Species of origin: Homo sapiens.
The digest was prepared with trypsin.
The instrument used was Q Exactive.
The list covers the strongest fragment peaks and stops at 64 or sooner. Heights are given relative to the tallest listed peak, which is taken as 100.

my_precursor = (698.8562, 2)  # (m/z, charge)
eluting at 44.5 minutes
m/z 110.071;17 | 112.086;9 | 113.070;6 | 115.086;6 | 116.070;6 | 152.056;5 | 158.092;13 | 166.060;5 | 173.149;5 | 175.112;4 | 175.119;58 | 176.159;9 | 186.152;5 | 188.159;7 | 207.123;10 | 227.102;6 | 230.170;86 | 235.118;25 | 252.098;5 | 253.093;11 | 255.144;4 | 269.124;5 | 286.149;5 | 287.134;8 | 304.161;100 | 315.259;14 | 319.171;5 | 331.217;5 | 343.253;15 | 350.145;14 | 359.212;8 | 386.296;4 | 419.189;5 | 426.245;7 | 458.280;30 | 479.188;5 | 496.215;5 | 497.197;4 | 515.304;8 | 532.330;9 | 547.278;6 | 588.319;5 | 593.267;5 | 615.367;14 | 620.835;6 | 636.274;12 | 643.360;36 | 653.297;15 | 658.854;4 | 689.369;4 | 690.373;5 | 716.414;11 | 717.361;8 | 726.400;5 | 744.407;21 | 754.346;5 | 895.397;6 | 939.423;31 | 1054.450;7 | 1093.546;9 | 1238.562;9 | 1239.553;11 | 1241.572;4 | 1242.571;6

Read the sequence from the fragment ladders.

The precursor ion (m/z 698.8562, charge 2+) has a neutral mass of 1395.698 Da.

With water plus a proton (19.018) as the starting point, the y ladder from the C-terminus reads:
y1 175.119: +156.101 = R
y2 304.161: +129.042 = E
y3 419.189: +115.028 = D
y5 653.297: +234.108 = possibly A + Y, or F + S, or H + P
y6 754.346: +101.049 = T
y8 939.423: +185.077 = possibly A + N, or G + Q
y9 1054.450: +115.027 = D
Beyond the last y ion, up to the whole peptide (MH+): 342.26 = L/I with the terminal +229.16

In the b series, reading runs from the N-terminus and begins at a proton (1.007):
b1 343.253: +342.246 = L/I with the terminal +229.16
b2 458.280: +115.027 = D
b3 515.304: +57.024 = G
b4 643.360: +128.056 = Q
b5 744.407: +101.047 = T
b ion 1093.546: +349.139 = possibly W + Y
Spacing between the final b ion and MH+ minus water: 285.15 = possibly E + R, or V + W

What the steps support is (+229.16)-LDGQT(234.108 Da)DER; they leave the rest open. Read L as L or I.

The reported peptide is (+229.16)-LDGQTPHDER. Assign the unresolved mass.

The gap of 234.108 is PH, calculated 234.112.
Peptide mass: 1395.695 Da (calculated).

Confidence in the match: firm
Peaks accounted for: 304.16: y2, 230.17: tag ion, 175.12: y1, 643.36: b4, 939.42: y8, 458.28: b2, 235.12: internal-PH, 744.41: b5, 110.07: H immonium, 653.30: y5, 343.25: b1, 350.15: internal-PHD, 315.26: a1, 615.37: a4, 158.09: y1-17, 636.27: y5-17, 253.09: internal-HD, 716.41: a5, 207.12: internal-PH-28, 112.09: R-17 immonium, 1093.55: b8, 287.13: y2-17, 515.30: b3, 1054.45: y9, 547.28: b8^2+, 479.19: internal-PHDE, 286.15: y2-18, 419.19: y3, 726.40: b5-18, 754.35: y6